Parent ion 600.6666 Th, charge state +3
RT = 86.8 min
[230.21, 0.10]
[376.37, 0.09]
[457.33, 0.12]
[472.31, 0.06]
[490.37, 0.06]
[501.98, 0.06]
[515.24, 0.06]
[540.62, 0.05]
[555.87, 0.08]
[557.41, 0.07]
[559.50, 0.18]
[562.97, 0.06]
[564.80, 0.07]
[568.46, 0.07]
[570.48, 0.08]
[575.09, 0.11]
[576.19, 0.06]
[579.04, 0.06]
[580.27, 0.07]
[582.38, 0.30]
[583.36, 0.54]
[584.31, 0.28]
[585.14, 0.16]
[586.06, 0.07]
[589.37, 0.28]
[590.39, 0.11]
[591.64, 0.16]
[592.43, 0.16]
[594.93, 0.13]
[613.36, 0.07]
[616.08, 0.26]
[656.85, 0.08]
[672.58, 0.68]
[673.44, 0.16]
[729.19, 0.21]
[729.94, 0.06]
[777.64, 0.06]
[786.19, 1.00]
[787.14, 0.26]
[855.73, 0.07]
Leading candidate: TQNILLDNEFHVK(tmt) (0.99)
Monoisotopic mass: 1798.9780 Da | Precursor mass error: -0.0 ppm | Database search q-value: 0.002
Peak annotations: {"b2": 230.21, "y1": 376.37, "y6++": 501.98, "y7++": 559.50, "b5": 570.48, "y8++": 616.08, "y9++": 672.58, "y10++": 729.19, "y11++": 786.19}

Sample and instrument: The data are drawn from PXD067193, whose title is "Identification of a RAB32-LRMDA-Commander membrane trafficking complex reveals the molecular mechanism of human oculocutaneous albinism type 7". Taxonomy: Homo sapiens. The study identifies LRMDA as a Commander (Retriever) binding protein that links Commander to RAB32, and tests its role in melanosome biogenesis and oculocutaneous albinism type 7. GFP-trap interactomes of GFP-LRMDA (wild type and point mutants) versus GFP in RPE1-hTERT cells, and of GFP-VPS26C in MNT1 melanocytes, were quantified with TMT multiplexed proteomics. Recorded for this sample: material: GFP-trap pulldown from cultured cells; treatment: GFP-trap pull-down; method: TMT 10plex, high-pH fractionated, SPS-MS3, Proteome Discoverer result file. Proteins were cut into peptides with trypsin. Fragmentation was carried out by CID. The fragment scans are low resolution (about ±0.5 m/z).